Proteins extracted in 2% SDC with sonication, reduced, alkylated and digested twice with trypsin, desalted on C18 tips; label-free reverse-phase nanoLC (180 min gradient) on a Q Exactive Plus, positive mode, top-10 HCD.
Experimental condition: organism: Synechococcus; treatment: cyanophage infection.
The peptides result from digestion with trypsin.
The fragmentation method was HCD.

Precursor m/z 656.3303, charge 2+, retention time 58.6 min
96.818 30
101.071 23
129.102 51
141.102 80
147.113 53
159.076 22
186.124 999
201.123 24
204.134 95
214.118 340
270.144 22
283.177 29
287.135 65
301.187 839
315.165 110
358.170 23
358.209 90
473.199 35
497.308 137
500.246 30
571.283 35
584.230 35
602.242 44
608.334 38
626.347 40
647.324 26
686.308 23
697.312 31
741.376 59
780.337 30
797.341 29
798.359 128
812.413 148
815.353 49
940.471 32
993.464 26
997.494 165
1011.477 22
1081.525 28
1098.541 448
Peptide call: [Carbamidomethyl]-GVTGQADEPVPGK (confidence 0.60); alternatively none of these (confidence 0.40)
Annotation:
  101.071 imm. Q
  129.102 y1-H2O
  147.113 y1
  159.076 internal-TG
  186.124 a2
  201.123 internal-VT
  204.134 y2
  214.118 b2
  283.177 y3-H2O
  287.135 internal-TGQ
  301.187 y3
  315.165 b3
  358.170 internal-TGQA
  497.308 y5
  500.246 b5
  571.283 b6
  608.334 y6-H2O
  626.347 y6
  647.324 precursor-H2O++
  686.308 b7
  741.376 y7
  797.341 b8-H2O
  812.413 y8
  815.353 b8
  940.471 y9
  993.464 b10-H2O
  997.494 y10
  1011.477 b10
  1098.541 y11